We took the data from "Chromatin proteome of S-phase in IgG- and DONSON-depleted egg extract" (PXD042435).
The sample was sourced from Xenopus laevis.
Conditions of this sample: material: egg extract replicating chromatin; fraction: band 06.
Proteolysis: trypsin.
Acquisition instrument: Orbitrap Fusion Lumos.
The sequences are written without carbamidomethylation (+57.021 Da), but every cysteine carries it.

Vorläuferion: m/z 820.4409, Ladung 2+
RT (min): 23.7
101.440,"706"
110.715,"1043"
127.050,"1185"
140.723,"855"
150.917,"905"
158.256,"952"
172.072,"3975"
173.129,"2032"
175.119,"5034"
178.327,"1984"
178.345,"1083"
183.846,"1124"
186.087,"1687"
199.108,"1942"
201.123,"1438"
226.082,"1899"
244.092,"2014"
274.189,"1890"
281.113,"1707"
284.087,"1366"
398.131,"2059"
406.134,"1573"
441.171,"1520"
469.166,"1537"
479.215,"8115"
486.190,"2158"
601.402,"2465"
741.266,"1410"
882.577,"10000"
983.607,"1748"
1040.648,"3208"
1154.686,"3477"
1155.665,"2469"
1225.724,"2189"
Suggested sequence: GNENANGTPAITLLVR (0.99)
Calculated mass: 1638.8689 Da; Precursor mass error: -1.0 ppm; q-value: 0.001; Measured neutral mass: 1638.867 Da
Assigned peaks: b2 172.072 | y1 175.119 | int NA 186.087 | int TP 199.108 | int NE-H2O 226.082 | int NE 244.092 | y2 274.189 | b3-NH3 284.087 | b4-NH3 398.131 | b5-NH3 469.166 | b5 486.190 | y5 601.402 | y8 882.577 | y10 1040.648 | y11 1154.686 | y12 1225.724